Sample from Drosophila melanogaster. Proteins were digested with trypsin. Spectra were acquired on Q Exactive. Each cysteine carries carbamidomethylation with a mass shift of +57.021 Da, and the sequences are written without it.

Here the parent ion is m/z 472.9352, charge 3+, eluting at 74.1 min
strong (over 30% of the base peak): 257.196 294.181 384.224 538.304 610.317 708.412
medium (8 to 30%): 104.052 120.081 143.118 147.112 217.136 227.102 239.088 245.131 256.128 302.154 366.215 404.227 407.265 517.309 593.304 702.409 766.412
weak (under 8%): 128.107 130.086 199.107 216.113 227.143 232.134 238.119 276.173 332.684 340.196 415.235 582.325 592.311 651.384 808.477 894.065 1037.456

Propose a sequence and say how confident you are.
KPGTPEVGLMIFK - 99%

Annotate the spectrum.
104.052 [immonium M], 120.081 [immonium F], 130.086 [y1-NH3], 147.112 [y1], 199.107 [internal TP], 217.136 [internal LM-CO], 227.102 [internal PE], 232.134 [b5-H2O++], 238.119 [internal PGT-H2O], 245.131 [internal LM], 256.128 [internal PGT], 294.181 [y2], 302.154 [internal GLM], 366.215 [b4-H2O], 384.224 [b4], 407.265 [y3], 415.235 [internal GLMI], 538.304 [y4], 582.325 [a6], 592.311 [b6-H2O], 610.317 [b6], 651.384 [y5], 708.412 [y6], 766.412 [b8]

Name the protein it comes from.
MIP05510p (CG12973, Q9VP43), residues 1303 to 1315.

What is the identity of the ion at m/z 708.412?
m/z 708.412, ion y6, the last 6 residues (GLMIFK), charge 1+.